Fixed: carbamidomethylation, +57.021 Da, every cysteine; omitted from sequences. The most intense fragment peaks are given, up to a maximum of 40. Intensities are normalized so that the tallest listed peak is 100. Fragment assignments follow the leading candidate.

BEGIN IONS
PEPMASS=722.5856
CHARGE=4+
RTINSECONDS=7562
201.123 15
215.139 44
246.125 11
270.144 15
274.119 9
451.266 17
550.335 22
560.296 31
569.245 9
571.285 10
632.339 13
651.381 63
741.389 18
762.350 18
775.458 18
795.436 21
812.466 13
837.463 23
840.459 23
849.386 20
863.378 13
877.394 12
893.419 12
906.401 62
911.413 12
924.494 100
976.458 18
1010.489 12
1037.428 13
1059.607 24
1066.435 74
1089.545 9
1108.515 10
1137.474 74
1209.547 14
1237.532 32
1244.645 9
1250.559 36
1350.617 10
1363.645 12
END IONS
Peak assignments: y9 (1066.435), y10 (1137.474), int PNNVLL (651.381), y8 (906.401), y11 (1250.559), y4 (560.296), y7 (849.386), y6 (762.350), b3-H2O (270.144), y12 (1363.645), y10 2+ (569.245)
Candidate sequences:
1. STVTCIDWHPNNVLLACGSSDFHTR: 0.90
Molecular formula: C123H187N37O40S2 | Calculated monoisotopic mass: 2886.3177 Da | Precursor mass error: -1.5 ppm | Share of listed intensity explained: 43% | Bond coverage: 8 of 24 | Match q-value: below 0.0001 | Source protein: Actin-related protein 2/3 complex subunit (A0A5K4F1Q8) | Protein's organism: Schistosoma mansoni | Observed mass: 2886.313 Da

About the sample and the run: organism=Schistosoma mansoni. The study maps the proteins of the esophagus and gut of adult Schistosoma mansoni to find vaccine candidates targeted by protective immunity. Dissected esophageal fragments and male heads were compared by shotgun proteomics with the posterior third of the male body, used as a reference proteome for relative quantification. Recorded for this sample: material: male posterior third (back end); time: adult, 45 days after mouse infection; sex: male. Proteins were cut into peptides with trypsin.